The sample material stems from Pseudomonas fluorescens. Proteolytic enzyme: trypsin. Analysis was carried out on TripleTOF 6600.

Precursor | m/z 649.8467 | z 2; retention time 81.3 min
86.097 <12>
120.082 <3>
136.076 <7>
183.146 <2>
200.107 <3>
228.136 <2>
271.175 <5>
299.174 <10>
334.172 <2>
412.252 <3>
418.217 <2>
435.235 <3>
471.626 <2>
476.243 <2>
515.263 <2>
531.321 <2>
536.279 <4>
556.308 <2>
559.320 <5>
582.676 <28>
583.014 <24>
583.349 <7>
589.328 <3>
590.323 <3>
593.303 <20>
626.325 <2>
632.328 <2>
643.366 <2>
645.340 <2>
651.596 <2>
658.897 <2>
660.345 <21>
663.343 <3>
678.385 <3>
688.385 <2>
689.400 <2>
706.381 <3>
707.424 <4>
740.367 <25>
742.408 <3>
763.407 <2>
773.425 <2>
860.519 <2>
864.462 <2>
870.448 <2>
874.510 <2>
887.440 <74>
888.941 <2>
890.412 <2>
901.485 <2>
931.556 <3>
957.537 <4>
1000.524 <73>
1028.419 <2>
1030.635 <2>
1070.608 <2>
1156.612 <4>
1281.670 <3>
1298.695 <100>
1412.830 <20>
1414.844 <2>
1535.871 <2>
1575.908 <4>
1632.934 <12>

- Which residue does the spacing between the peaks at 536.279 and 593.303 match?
  Measured gap 57.024 versus residue mass 57.021: a match to glycine (G).

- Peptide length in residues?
  12 amino acid residues.

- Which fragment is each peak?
  435.235 = y3; 536.279 = y4; 593.303 = y5; 740.367 = y6; 887.440 = y7; 1000.524 = y8; 1156.612 = y10; 299.174 = b4; 412.252 = b5; 559.320 = b6; 706.381 = b7; 763.407 = b8; 864.462 = b9; 418.217 = y3-NH3; 688.385 = b7-H2O; 271.175 = a4; 86.097 = imm L/I; 120.082 = imm F; 136.076 = imm Y

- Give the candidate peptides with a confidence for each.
    AAGVIFFGTPYR [0.99]

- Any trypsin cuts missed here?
  No missed sites.

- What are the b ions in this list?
  b4, b5, b6, b7, b8 and b9.